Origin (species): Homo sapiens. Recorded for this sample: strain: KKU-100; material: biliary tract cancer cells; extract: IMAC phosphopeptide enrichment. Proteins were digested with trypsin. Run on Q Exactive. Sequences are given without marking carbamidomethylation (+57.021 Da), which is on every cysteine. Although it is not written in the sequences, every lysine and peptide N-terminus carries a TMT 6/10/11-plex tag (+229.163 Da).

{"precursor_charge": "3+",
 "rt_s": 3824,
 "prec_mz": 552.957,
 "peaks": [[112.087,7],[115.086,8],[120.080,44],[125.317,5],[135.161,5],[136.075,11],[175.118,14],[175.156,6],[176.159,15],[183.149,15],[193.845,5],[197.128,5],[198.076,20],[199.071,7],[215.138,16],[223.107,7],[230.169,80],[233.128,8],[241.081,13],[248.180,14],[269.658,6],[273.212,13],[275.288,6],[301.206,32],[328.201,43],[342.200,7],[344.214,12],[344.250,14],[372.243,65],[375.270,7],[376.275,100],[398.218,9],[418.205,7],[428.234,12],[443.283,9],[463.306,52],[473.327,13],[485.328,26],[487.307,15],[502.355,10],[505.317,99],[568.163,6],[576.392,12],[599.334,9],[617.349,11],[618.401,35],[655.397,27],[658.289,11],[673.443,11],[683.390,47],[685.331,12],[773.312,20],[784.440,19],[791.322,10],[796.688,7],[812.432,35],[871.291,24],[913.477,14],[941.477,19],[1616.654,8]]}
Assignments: y1 +K (376.275), y2 +E (505.317), y3 +L (618.401), b1 +A (301.206), b2 +A (372.243), b3 +L (485.328), y2-H2O (487.307), b5-H3PO4 (683.390), b6-H3PO4 (812.432), b7-H3PO4 (941.477), a1 (273.212), a2 (344.250), cleaved tag (230.169)
First choice: AALS[+79.9663]EEELEK (high, 99%)
Modified residues: phosphorylation on S4 | Molecular formula: C63[13C]8H120N13[15N]2O27P | Matched intensity: 48% | Backbone bonds with an ion: 6 of 9 | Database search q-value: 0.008 | Protein: Eukaryotic translation initiation factor 4 gamma 1 (EIF4G1, Q04637) | Residues: 1235-1244 | Measured neutral mass: 1655.849 Da | Stretches of unproven order: S4-E7